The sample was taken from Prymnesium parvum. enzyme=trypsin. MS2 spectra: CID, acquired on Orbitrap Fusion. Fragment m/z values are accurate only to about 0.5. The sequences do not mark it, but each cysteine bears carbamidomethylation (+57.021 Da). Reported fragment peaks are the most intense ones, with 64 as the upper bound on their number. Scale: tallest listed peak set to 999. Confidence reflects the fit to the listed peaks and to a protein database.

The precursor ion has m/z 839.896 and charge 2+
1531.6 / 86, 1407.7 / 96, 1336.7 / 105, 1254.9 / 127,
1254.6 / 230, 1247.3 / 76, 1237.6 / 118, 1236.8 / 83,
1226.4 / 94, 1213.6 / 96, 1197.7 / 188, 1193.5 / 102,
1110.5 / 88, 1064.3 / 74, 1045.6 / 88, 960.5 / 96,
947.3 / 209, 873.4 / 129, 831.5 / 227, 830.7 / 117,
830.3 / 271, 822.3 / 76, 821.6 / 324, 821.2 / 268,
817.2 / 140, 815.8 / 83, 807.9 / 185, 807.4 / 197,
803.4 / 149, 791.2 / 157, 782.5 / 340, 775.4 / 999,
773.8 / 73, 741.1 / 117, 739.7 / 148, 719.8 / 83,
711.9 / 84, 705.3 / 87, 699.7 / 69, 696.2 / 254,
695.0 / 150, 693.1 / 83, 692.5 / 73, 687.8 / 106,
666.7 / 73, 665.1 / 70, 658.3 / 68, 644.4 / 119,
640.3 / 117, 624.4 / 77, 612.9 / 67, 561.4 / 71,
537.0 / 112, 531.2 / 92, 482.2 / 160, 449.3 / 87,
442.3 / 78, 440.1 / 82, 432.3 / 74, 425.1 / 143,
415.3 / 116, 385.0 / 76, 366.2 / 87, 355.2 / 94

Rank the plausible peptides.
#1 SLSHGSYNNNYVARP | 0.99

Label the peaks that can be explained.
b4 425.1 | y4 442.3 | b5 482.2 | y13(2+) 739.7 | b14(2+) 782.5 | parent-18(2+) 830.7 | y8 947.3 | b9 960.5 | y9 1110.5 | y10 1197.7 | b11 1237.6 | y11 1254.6 | b12 1336.7 | b13 1407.7

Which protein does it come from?
Tetraspanin (AB1Y20_003847, A0AB34J7U0), residues 281 to 295.

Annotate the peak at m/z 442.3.
For m/z 442.3, the assignment is y4: the last 4 residues (VARP), charge 1+.